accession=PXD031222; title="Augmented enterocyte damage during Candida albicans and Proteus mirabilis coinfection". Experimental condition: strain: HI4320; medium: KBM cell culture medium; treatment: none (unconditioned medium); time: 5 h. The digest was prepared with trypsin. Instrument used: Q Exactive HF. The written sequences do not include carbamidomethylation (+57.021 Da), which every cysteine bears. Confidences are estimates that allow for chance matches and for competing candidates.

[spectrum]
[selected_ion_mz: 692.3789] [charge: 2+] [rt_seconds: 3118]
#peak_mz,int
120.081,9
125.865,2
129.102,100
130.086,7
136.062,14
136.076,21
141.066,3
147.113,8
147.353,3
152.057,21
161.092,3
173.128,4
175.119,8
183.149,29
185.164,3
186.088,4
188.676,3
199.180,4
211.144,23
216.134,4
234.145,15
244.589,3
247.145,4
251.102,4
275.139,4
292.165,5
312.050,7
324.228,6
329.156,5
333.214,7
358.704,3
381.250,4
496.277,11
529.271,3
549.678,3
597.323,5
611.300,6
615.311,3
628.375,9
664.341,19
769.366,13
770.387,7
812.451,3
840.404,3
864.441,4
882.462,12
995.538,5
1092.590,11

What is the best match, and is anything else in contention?
- YKPLLGTN[+0.9840]YVSK (98%)

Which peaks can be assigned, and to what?
129.102 (y1-H2O); 136.076 (immonium Y); 234.145 (y2); 769.366 (y7); 882.462 (y8); 1092.590 (y10); 496.277 (y4); 147.113 (y1); 130.086 (y1-NH3); 333.214 (y3); 324.228 (int PLL); 611.300 (y5); 995.538 (y9); 597.323 (int PLLGTN[+0.9840]); 292.165 (b2); 216.134 (y2-H2O); 864.441 (y8-H2O); 381.250 (int PLLG); 275.139 (b2-NH3)

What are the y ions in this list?
y1, y2, y3, y4, y5, y7, y8, y9 and y10.